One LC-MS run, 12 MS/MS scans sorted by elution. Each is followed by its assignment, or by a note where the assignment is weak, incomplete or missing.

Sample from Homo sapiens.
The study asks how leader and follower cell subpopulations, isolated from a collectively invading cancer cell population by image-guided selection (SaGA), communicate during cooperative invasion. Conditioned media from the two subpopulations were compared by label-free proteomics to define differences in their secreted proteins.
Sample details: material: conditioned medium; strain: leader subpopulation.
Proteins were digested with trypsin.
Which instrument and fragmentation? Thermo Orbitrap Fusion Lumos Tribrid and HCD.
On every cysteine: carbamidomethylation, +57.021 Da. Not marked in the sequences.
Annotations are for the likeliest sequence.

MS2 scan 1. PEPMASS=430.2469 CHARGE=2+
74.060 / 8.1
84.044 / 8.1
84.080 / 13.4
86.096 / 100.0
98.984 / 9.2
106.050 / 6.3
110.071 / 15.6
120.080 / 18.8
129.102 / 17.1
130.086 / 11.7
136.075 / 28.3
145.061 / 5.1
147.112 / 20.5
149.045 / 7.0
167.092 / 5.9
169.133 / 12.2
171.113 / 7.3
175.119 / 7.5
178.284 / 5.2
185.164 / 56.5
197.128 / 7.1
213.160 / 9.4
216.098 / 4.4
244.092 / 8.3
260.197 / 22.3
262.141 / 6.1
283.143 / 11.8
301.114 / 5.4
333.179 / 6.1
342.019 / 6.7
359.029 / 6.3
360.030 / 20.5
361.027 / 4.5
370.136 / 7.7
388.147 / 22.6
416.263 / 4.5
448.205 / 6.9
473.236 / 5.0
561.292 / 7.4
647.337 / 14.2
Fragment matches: 84.080 (imm K-NH3) | 86.096 (imm L/I) | 129.102 (y1-H2O) | 130.086 (y1-NH3) | 145.061 (int. SG) | 147.112 (y1) | 185.164 (a2) | 213.160 (b2) | 216.098 (int. SGA) | 244.092 (int. AGD) | 260.197 (y2) | 301.114 (int. GAGD) | 647.337 (y7)
Peptide candidates:
* LVSGAGDIK, uncertain

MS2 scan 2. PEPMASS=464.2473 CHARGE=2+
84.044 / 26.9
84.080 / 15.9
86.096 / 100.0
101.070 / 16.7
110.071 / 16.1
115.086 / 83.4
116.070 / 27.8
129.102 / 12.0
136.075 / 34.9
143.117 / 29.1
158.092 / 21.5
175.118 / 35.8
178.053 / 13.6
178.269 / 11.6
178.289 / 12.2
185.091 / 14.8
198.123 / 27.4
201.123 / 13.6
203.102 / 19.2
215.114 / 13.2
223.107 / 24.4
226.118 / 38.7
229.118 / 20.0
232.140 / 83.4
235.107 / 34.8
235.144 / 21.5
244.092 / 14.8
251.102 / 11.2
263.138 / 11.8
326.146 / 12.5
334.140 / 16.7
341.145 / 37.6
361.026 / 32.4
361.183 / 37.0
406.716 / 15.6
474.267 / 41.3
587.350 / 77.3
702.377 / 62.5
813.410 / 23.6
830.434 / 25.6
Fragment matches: 84.044 (imm E-H2O) | 86.096 (imm L/I) | 101.070 (imm Q) | 158.092 (y1-NH3) | 175.118 (y1) | 198.123 (a2) | 201.123 (int. DL-CO) | 215.114 (y2-NH3) | 226.118 (b2) | 229.118 (int. DL) | 232.140 (y2) | 244.092 (int. QD) | 341.145 (b3) | 361.183 (y3) | 406.716 (y7-H2O 2+) | 474.267 (y4) | 587.350 (y5) | 702.377 (y6) | 813.410 (y7-NH3) | 830.434 (y7)
Peptide candidates:
* PQDLLEGR, secure

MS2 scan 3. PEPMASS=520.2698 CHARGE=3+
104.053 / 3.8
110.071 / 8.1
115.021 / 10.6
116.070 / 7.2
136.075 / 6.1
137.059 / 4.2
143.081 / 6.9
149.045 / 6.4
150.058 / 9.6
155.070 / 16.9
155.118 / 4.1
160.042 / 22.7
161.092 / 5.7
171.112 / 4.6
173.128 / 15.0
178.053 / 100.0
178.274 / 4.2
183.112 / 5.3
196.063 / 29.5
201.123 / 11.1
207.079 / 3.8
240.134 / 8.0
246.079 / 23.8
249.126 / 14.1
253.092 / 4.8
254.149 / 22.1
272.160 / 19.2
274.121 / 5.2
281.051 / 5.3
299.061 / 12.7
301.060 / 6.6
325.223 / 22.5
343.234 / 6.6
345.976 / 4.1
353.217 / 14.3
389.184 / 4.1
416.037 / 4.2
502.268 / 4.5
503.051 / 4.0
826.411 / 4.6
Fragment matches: 110.071 (imm H) | 136.075 (imm Y) | 173.128 (a2) | 183.112 (b2-H2O) | 201.123 (b2) | 826.411 (y7)
Peptide candidates:
* ISIQQYGHQEVTR, uncertain

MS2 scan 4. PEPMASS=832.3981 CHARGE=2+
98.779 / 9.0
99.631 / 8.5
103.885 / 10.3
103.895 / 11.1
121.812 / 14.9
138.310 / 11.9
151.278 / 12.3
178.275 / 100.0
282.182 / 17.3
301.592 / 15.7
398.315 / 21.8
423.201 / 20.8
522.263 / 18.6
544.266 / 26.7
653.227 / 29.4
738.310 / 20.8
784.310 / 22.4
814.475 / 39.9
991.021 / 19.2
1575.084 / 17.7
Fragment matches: 423.201 (b4) | 522.263 (b5) | 544.266 (y5)
Peptide candidates:
* VDAHVIPDGTDPNDAK, uncertain

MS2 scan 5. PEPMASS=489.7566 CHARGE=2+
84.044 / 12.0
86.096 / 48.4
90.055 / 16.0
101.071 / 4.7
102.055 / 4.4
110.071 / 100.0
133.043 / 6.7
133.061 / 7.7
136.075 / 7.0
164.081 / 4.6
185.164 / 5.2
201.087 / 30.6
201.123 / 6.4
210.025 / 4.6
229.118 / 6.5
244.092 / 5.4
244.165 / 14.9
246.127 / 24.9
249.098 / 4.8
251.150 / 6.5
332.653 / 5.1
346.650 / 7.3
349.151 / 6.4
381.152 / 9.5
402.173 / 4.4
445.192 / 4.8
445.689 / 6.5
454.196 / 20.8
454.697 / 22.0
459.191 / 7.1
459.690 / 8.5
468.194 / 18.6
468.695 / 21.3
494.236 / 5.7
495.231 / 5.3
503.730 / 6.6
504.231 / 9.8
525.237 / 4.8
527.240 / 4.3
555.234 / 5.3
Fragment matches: no assignments
Peptide candidates: unknown

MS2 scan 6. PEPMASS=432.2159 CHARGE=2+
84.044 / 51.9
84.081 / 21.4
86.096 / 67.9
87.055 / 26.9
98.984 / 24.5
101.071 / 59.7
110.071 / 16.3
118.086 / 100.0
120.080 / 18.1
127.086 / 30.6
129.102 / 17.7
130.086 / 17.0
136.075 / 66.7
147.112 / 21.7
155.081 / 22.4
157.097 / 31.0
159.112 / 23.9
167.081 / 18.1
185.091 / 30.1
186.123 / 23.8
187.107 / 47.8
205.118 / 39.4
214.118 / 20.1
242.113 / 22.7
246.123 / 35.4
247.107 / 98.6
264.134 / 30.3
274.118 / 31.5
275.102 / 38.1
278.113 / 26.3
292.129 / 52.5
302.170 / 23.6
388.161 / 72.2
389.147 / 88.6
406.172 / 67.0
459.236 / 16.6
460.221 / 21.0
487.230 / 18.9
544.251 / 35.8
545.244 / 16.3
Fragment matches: 84.044 (imm Q-NH3) | 87.055 (imm N) | 101.071 (a1) | 118.086 (y1) | 127.086 (int. GP-CO) | 129.102 (int. VG-CO) | 136.075 (imm Y) | 155.081 (int. GP) | 157.097 (int. VG) | 167.081 (int. PS-H2O) | 185.091 (int. PS) | 186.123 (int. NV-CO) | 187.107 (y2-H2O) | 205.118 (y2) | 214.118 (int. NV) | 242.113 (int. GPS) | 264.134 (a2) | 274.118 (b2-H2O) | 275.102 (b2-NH3) | 278.113 (int. YN) | 292.129 (b2) | 302.170 (y3) | 388.161 (b3-H2O) | 389.147 (b3-NH3) | 406.172 (b3) | 487.230 (b4-H2O) | 544.251 (b5-H2O)
Peptide candidates:
* QYNVGPSV, secure

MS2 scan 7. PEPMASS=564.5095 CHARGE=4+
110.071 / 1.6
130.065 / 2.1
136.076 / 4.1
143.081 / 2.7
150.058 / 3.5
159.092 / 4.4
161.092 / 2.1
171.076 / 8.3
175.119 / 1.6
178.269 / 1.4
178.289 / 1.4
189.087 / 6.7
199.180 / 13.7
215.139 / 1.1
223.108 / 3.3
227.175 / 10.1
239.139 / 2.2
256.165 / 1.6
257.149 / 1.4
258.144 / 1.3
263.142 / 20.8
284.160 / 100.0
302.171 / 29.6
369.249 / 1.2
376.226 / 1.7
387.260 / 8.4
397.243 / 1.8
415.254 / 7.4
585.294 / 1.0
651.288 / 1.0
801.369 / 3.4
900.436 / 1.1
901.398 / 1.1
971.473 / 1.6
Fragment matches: 136.076 (imm Y) | 161.092 (int. ST-CO) | 171.076 (int. ST-H2O) | 189.087 (int. ST) | 215.139 (int. TI) | 239.139 (y5 2+) | 284.160 (b3-H2O) | 302.171 (b3) | 387.260 (a4) | 397.243 (b4-H2O) | 415.254 (b4)
Peptide candidates:
* ISTIMESCPSTSSFYSSATAK, uncertain

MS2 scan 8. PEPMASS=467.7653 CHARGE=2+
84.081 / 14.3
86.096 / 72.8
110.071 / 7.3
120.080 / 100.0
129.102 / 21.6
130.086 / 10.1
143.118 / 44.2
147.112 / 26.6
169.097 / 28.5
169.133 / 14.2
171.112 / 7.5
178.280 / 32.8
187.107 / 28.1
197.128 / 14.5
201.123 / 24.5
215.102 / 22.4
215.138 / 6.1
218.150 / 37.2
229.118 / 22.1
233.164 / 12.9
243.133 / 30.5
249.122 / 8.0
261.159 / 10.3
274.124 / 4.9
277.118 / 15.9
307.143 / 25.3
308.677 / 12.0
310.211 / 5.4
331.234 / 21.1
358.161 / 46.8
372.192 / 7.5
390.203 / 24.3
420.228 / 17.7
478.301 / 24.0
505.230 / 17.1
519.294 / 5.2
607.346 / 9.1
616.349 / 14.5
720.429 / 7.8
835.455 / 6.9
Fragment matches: 84.081 (imm K-NH3) | 86.096 (imm L/I) | 120.080 (imm F) | 129.102 (y1-H2O) | 130.086 (y1-NH3) | 147.112 (y1) | 187.107 (a2) | 201.123 (y2-NH3) | 215.102 (b2) | 215.138 (int. LE-CO) | 218.150 (y2) | 229.118 (int. DL) | 233.164 (int. FL-CO) | 243.133 (int. LE) | 249.122 (int. EF-CO) | 261.159 (int. FL) | 277.118 (int. EF) | 331.234 (y3) | 358.161 (int. DLE) | 372.192 (int. LEF-H2O) | 390.203 (int. LEF) | 478.301 (y4) | 505.230 (int. DLEF) | 607.346 (y5) | 720.429 (y6) | 835.455 (y7)
Peptide candidates:
* VDLEFLAK, secure

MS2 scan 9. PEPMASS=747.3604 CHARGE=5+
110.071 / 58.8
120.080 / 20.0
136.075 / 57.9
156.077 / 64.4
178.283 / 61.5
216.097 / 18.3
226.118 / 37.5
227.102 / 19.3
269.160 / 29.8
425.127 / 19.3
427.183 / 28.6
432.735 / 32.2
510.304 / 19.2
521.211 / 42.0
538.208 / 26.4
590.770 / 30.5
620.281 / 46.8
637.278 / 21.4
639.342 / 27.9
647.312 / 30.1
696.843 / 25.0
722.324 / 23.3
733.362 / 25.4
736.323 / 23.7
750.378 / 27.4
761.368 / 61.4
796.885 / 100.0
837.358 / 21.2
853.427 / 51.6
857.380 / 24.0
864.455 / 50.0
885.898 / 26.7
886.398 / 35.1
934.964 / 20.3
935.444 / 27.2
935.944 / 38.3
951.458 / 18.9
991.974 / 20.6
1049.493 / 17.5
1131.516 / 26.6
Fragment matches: 110.071 (imm H) | 156.077 (y1) | 216.097 (b2) | 269.160 (y2) | 427.183 (int. PEAE) | 432.735 (y7 2+) | 510.304 (y4) | 639.342 (y5) | 736.323 (b12 2+) | 750.378 (y6-NH3) | 857.380 (b14 2+) | 864.455 (y7) | 885.898 (b15 2+) | 886.398 (b15 2+ iso1) | 935.444 (b16 2+) | 935.944 (b16 2+ iso1) | 991.974 (b17 2+)
Peptide candidates:
* NTVHDQEHIMEHLEGVINKPEAEMSPQELQLH, probable

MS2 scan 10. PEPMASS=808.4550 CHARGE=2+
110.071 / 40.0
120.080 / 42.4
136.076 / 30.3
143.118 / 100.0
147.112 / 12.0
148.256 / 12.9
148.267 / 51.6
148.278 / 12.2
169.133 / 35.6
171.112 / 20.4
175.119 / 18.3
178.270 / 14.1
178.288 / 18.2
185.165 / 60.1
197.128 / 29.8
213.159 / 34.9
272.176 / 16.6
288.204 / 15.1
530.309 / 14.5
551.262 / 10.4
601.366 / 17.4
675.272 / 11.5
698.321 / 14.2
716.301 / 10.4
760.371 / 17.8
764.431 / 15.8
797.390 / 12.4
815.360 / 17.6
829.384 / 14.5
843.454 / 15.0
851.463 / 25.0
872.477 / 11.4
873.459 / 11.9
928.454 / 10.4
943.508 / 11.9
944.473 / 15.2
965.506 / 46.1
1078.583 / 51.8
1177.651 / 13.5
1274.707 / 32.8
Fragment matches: 136.076 (imm Y) | 175.119 (y1) | 185.165 (a2) | 213.159 (b2) | 601.366 (y5) | 764.431 (y6) | 851.463 (y7) | 965.506 (y8) | 1078.583 (y9) | 1177.651 (y10) | 1274.707 (y11)
Peptide candidates:
* LVEPVINSYLLAER, secure

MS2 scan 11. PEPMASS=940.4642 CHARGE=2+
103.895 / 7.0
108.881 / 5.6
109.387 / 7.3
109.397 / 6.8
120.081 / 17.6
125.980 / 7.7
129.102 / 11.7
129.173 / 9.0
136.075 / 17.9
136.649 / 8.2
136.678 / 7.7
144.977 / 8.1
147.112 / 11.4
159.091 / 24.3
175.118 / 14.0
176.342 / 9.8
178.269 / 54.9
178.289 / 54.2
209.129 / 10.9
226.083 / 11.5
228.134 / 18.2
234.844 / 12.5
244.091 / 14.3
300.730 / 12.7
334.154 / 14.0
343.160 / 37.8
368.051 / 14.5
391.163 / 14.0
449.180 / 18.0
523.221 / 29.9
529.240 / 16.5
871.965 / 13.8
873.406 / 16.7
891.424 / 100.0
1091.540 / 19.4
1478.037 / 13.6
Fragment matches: 120.081 (imm F) | 129.102 (y1-H2O) | 147.112 (y1) | 159.091 (imm W) | 228.134 (b2) | 244.091 (int. QD) | 334.154 (int. FW) | 343.160 (b3) | 391.163 (int. QDF) | 449.180 (int. DFW) | 523.221 (y4) | 529.240 (int. PGTLC) | 873.406 (y8-H2O) | 891.424 (y8) | 1091.540 (y10)
Peptide candidates:
* VQDFWISLPGTLCSEK, probable

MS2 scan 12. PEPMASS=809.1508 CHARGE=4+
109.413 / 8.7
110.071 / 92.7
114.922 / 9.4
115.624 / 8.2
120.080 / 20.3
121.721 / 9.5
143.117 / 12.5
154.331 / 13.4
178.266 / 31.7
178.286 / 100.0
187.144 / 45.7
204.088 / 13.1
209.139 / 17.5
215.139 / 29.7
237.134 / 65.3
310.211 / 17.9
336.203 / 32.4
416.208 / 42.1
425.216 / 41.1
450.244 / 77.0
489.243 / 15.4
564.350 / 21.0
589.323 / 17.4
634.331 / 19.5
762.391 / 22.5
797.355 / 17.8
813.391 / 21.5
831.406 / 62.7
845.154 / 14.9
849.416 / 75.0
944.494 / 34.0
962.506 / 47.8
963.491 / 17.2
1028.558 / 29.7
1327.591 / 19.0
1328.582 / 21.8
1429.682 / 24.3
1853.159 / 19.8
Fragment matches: 110.071 (imm H) | 120.080 (imm F) | 187.144 (int. LT-CO) | 209.139 (a2) | 215.139 (int. LT) | 237.134 (b2) | 336.203 (b3) | 416.208 (b8-H2O 2+) | 425.216 (b8 2+) | 450.244 (b4) | 489.243 (y4) | 634.331 (b6) | 762.391 (b7) | 813.391 (y14-H2O 2+) | 831.406 (b8-H2O) | 849.416 (b8) | 944.494 (b9-H2O) | 962.506 (b9) | 1429.682 (y12)
Peptide candidates:
* VHVNPSQSLLTLEGDDVETFNHALQHVAY, probable